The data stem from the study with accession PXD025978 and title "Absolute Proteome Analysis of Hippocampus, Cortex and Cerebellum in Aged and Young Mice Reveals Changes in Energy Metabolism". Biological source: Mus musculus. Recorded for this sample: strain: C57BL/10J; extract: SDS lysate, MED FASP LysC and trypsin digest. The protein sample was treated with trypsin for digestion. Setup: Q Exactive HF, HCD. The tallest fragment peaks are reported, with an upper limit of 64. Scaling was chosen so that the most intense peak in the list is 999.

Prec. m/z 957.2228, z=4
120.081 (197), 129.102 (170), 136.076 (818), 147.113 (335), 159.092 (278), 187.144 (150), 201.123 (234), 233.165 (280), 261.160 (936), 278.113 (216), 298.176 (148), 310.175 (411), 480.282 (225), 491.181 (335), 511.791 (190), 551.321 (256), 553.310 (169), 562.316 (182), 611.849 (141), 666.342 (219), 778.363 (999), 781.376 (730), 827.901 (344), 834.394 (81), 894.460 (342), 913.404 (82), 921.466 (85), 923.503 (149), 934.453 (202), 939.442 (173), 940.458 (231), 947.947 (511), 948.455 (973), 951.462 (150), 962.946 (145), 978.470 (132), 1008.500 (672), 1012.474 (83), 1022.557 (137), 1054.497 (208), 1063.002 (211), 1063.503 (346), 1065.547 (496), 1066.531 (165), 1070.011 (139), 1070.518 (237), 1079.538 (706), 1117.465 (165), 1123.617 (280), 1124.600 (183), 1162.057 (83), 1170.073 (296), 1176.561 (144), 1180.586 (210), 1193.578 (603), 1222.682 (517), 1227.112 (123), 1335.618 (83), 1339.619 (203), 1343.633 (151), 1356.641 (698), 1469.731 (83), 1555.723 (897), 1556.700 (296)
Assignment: LSPNQQRISVVWNDDDSSTLTIYNANIDDAGIYK
How sure: 0.99
Modified residues: none
Formula: C166H257N45O59
Error: +3.3 ppm
Backbone bonds with an ion: 17 of 33
Observed mass: 3824.862 Da
Order not fixed by the main ion series: L1-S2, N4-V10, W12-D16, S17-T21, G31-I32
Fragment annotation:
120.081 197 ?
129.102 170 y1-H2O+
136.076 818 imm(Y)
147.113 335 y1+
159.092 278 imm(W)
187.144 150 ?
201.123 234 b2+
233.165 280 ?
261.160 936 ?
278.113 216 internal-YN
298.176 148 b3+
310.175 411 y2+
480.282 225 y4+
491.181 335 ?
511.791 190 ?
551.321 256 y5+
553.310 169 b10-H2O++
562.316 182 b10++
611.849 141 b11++
666.342 219 y6+
778.363 999 ?
781.376 730 y7+
827.901 344 ?
834.394 81 ?
894.460 342 y8+
913.404 82 ?
921.466 85 ?
923.503 149 ?
934.453 202 b16++
939.442 173 ?
940.458 231 ?
947.947 511 ?
948.455 973 ?
951.462 150 ?
962.946 145 ?
978.470 132 ?
1008.500 672 y9+
1012.474 83 b18-H2O++
1022.557 137 ?
1054.497 208 ?
1063.002 211 b19-H2O++
1063.503 346 b19-NH3++
1065.547 496 ?
1066.531 165 ?
1070.011 139 ?
1070.518 237 ?
1079.538 706 y10+
1117.465 165 ?
1123.617 280 b10+
1124.600 183 ?
1162.057 83 ?
1170.073 296 b21-H2O++
1176.561 144 y11-NH3+
1180.586 210 ?
1193.578 603 y11+
1222.682 517 b11+
1227.112 123 b22-NH3++
1335.618 83 ?
1339.619 203 y12-NH3+
1343.633 151 ?
1356.641 698 y12+
1469.731 83 y13+
1555.723 897 ?
1556.700 296 ?